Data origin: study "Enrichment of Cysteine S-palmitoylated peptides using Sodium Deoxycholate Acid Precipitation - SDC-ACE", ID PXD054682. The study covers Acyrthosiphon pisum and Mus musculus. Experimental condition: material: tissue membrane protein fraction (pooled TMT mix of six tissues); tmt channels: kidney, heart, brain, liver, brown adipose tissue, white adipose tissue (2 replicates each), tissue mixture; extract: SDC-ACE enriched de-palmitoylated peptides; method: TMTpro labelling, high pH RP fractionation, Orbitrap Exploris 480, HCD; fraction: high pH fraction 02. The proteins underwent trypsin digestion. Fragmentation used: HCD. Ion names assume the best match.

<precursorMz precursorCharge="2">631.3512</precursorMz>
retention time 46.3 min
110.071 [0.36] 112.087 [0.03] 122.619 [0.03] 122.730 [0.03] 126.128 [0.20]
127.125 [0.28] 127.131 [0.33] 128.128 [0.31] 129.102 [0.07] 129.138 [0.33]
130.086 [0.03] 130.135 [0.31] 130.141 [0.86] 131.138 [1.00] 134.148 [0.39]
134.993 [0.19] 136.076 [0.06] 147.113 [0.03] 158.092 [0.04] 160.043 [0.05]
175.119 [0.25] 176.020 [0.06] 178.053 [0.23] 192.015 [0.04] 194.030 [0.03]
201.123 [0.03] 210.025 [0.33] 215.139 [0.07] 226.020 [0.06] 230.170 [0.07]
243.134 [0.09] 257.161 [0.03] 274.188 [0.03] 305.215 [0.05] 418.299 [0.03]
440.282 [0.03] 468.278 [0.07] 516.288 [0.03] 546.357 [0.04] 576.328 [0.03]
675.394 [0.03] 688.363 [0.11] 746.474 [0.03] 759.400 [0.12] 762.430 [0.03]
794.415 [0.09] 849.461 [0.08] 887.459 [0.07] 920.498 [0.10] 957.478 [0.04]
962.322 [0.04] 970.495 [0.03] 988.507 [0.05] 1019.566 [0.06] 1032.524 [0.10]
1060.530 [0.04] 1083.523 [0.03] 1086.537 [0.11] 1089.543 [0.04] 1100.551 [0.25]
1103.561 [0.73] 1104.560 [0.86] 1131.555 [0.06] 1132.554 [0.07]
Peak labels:
ion	m/z
y1+	175.119
y4+	576.328
y5+	675.394
y6+	762.430
y7+	849.461
y8+	920.498
y9+	1019.566
b2+	243.134
y1-NH3+	158.092
a2+	215.139
immonium R-NH3	112.087
Candidate: IEVASSVKLC[Carbamidomethyl]R
Certainty: very likely
Modified residues: carbamidomethylation on C10
Calculated mass: 1260.6860 Da
Matched intensity: 8%
Bonds covered: 7 of 10
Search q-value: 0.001
From protein: Sarcoplasmic/endoplasmic reticulum calcium ATPase 2 (Atp2a2, O55143)
Position in protein: 604-614
Taxon: Mus musculus
Measured neutral mass: 1260.688 Da
Residues whose order the peaks leave open: I1-E2, K8-C10